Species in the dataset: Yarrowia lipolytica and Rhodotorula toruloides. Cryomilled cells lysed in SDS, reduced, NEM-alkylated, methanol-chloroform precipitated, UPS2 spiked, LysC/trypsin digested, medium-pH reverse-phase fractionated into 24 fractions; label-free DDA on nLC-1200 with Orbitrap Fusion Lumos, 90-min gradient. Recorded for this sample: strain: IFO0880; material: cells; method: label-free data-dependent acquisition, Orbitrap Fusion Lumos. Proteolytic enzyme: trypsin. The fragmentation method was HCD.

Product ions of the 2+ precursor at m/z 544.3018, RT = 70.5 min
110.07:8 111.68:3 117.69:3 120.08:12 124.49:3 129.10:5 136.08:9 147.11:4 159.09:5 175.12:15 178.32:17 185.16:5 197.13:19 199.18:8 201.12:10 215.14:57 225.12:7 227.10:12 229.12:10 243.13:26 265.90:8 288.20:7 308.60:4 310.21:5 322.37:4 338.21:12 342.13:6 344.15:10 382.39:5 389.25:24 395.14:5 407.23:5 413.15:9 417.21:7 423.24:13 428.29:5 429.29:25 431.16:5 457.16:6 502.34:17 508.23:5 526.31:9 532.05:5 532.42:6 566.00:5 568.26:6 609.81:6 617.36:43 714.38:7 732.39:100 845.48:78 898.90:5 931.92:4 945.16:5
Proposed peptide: LELDDLTLR
Confidence in the match: firm, 98%
Modified residues: none
Calculated monoisotopic mass: 1086.5921 Da
Precursor error: -2.8 ppm
Matched intensity: 63%
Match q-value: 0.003
Observed mass: 1086.589 Da
Order not fixed by the main ion series: L1-E2
Peak annotations: 175.12 y1+, 288.20 y2+, 389.25 y3+, 502.34 y4+, 617.36 y5+, 732.39 y6+, 845.48 y7+, 423.24 y7++, 243.13 b2+, 714.38 y6-H2O+, 225.12 b2-H2O+, 338.21 b3-H2O+, 568.26 b5-H2O+, 215.14 a2+, 201.12 int. LD-CO, 229.12 int. LD, 344.15 int. LDD